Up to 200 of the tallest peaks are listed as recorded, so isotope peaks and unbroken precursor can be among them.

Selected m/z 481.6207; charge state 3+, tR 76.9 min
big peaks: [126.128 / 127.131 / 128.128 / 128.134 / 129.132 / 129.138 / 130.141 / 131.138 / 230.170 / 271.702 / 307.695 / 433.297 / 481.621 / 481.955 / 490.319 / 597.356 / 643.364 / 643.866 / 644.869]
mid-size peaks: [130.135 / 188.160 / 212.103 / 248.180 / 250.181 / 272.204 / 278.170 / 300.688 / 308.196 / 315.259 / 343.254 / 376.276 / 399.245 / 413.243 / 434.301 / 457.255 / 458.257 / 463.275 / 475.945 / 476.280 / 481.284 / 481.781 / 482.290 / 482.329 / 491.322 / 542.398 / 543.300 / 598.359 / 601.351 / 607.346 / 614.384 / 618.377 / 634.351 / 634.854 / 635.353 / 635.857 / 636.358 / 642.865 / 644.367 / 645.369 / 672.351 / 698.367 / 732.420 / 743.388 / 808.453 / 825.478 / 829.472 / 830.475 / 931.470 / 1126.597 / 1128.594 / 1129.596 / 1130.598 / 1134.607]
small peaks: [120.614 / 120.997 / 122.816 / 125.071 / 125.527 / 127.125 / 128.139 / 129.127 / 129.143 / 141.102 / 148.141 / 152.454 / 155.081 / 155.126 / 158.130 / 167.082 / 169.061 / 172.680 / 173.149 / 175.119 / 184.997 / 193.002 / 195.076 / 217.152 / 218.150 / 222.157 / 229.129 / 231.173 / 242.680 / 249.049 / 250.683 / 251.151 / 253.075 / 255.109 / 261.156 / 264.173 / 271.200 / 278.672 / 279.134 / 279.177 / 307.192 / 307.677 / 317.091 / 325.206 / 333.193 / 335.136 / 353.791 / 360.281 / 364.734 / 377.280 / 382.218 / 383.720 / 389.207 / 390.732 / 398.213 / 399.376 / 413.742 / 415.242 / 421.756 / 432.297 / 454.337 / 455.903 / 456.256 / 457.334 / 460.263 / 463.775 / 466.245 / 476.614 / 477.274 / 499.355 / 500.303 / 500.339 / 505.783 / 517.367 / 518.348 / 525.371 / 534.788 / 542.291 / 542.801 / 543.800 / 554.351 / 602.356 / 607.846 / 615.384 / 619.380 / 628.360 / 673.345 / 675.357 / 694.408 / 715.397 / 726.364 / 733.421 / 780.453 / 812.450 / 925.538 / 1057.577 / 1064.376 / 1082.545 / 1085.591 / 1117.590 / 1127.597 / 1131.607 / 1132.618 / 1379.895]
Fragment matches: {"376.276": "y1", "433.297": "y2", "217.152": "y2++", "490.319": "y3", "618.377": "y4", "732.420": "y5", "829.472": "y6", "415.242": "y6++", "343.254": "b1", "499.355": "b2", "250.181": "b2++", "614.384": "b3", "307.695": "b3++", "825.478": "b5", "413.243": "b5++", "477.274": "b6++", "505.783": "b7++", "601.351": "y4-NH3", "715.397": "y5-NH3", "812.450": "y6-NH3", "542.291": "y8-NH3++", "597.356": "b3-NH3", "694.408": "b4-NH3", "808.453": "b5-NH3", "315.259": "a1", "475.945": "parent-NH3+++", "481.621": "parent+++", "212.103": "internal PN", "230.170": "tag ion", "126.128": "tag reporter", "127.125": "tag reporter", "127.131": "tag reporter", "128.128": "tag reporter", "128.134": "tag reporter", "128.139": "tag reporter", "129.127": "tag reporter", "129.132": "tag reporter", "129.138": "tag reporter", "129.143": "tag reporter", "130.135": "tag reporter", "130.141": "tag reporter", "131.138": "tag reporter", "231.173": "tag ion 13C", "250.683": "b2++ 13C", "308.196": "b3++ 13C", "377.280": "y1 13C", "413.742": "b5++ 13C", "434.301": "y2 13C", "476.280": "parent-NH3+++ 13C", "476.614": "parent-NH3+++ 13C2", "481.955": "parent+++ 13C", "482.290": "parent+++ 13C2", "491.322": "y3 13C", "598.359": "b3-NH3 13C", "602.356": "y4-NH3 13C", "615.384": "b3 13C", "619.380": "y4 13C", "733.421": "y5 13C", "830.475": "y6 13C"}
First choice: [+229.1629]-IRDPNQGGK[+229.1629]
Reliability: 99%
Next best: none in contention
Modified residues: a TMT 6/10/11-plex tag on the N-terminus and a TMT 6/10/11-plex tag on K9
Calculated monoisotopic mass: 1441.8407 Da
Precursor error: -0.3 ppm
Cleavages seen: 8 of 8
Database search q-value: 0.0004
Measured neutral mass: 1441.840 Da

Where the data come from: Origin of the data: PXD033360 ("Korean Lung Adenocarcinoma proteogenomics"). Sample species: Homo sapiens. Sample conditions: material: lung tissue; clinical group: never-smoker lung adenocarcinoma without EGFR or ALK alteration; extract: tryptic peptides, high-pH reversed-phase fraction, global proteome; fraction: 2. The proteins underwent trypsin digestion. The spectra come from Q Exactive, and fragmentation was by HCD.